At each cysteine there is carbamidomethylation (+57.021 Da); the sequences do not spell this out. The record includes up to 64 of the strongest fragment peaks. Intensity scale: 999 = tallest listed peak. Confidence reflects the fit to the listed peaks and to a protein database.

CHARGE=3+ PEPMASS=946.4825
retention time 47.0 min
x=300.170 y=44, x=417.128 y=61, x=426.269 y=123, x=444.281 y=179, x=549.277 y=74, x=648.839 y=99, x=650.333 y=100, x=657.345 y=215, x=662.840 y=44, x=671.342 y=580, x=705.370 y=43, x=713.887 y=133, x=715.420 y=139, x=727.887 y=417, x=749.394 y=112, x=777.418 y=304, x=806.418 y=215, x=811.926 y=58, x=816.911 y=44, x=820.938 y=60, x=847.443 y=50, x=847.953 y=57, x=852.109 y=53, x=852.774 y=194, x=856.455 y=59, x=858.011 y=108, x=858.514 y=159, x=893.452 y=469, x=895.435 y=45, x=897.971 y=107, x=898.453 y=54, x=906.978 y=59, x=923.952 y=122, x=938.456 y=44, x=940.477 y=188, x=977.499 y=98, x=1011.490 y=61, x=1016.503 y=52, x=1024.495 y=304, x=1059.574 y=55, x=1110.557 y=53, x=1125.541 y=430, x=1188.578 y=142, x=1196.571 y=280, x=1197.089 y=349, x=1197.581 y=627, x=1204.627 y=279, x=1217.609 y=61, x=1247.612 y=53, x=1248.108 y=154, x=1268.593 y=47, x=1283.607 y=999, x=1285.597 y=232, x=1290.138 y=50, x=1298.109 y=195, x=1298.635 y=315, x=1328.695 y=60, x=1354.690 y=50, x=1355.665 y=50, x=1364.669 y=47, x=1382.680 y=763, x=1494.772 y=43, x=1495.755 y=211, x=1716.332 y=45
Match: KLTTPTYGDLNHLVSATMSGVTTCLR picked at isotope +1
Confidence: high
Lower-ranked matches: none close
Modified residues: only the fixed ones
Calculated mass: 2835.4259 Da
Explained intensity: 77%
Cleavages seen: 18 of 25
Measured neutral mass: 2836.426 Da (M+1 peak)
Order taken from the database: P5-Y7, G8-D9, L10-N11, T23-R26
Explained peaks:
426.27 → b4-18
444.28 → b4
549.28 → y4
650.33 → y5
662.84 → b12-17^2
671.34 → b12^2
727.89 → b13^2
749.39 → y6
777.42 → b14^2
806.42 → y7
811.93 → b15-18^2
816.91 → y15^2
820.94 → b15^2
847.44 → b16-18^2
847.95 → b16-17^2
856.46 → b16^2
893.45 → y8
897.97 → b17-18^2
898.45 → b17-17^2
906.98 → b17^2
940.48 → prec-17^3
977.50 → b9
1016.50 → y19^2
1024.50 → y9
1125.54 → y10
1188.58 → y22-17^2
1196.57 → y11
1197.09 → y22^2
1197.58 → y22^2 M+1
1204.63 → b11
1247.61 → y23^2
1248.11 → y23^2 M+1
1283.61 → y12
1298.11 → y24^2
1354.69 → y25^2
1364.67 → y13-18
1382.68 → y13
1495.76 → y14

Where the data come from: This sample is of Homo sapiens origin. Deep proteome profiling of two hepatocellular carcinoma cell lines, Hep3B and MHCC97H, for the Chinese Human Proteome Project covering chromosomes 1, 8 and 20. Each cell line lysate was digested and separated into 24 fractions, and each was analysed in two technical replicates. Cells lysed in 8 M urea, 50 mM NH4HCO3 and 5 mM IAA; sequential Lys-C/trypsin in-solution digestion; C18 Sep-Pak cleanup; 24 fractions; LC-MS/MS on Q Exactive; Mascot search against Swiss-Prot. Conditions of this sample: run type: fraction series; strain: MHCC97H; material: cells; health: hepatocellular carcinoma; method: Q Exactive, data-dependent LC-MS/MS; fraction: fraction 20. These are HCD spectra.